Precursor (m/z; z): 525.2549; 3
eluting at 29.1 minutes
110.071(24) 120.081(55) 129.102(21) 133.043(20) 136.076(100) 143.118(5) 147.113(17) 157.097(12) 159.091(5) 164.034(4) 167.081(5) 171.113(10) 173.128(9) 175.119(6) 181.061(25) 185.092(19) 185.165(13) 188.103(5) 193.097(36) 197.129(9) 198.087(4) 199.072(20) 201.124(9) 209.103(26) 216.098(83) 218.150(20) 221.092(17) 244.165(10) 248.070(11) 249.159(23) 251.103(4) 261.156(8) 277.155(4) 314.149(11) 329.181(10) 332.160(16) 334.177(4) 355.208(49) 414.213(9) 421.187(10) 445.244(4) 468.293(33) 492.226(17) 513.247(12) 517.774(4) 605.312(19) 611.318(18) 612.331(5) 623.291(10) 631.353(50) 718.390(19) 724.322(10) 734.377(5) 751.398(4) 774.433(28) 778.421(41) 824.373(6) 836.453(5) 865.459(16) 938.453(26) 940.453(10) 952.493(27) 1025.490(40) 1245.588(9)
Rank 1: SQLGYSC[Carbamidomethyl]FYIHAK
Confidence: confident, 99%
Runners-up: n/a
Mods: carbamidomethylation on C7; Calculated mass: 1572.7395 Da; Share of listed intensity explained: 68%; Cleavages seen: 10 of 12; Protein match: Probable ATP-dependent RNA helicase DDX6 (DDX6, P26196); Location: 355-367; Order taken from the database: S1-Q2, G4-Y5
Marked peaks:
imm H 110.071
imm F 120.081
y(1)-18 129.102
imm C(cam) 133.043
imm Y 136.076
internal LG-28 143.118
y(1) 147.113
internal LG 171.113
a(2) 188.103
internal GY-28 193.097
b(2)-18 198.087
b(2)-17 199.072
y(2)-17 201.124
internal HA 209.103
b(2) 216.098
y(2) 218.150
internal GY 221.092
internal SC[Carbamidomethyl] 248.070
internal YI-28 249.159
internal YS 251.103
internal YI 277.155
b(3) 329.181
internal LGY 334.177
y(3) 355.208
internal YIH 414.213
y(4) 468.293
y(8)(2+) 513.247
y(10)(2+) 623.291
y(5) 631.353
y(6) 778.421
y(7) 938.453
y(8) 1025.490

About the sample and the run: Organism: Homo sapiens. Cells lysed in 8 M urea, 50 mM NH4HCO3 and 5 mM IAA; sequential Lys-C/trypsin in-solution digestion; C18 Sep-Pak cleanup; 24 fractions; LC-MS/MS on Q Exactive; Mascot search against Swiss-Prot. Conditions of this sample: run type: fraction series; strain: Hep3B; material: cells; health: hepatocellular carcinoma; method: Q Exactive, data-dependent LC-MS/MS; fraction: fraction 10. The fragmentation method was HCD.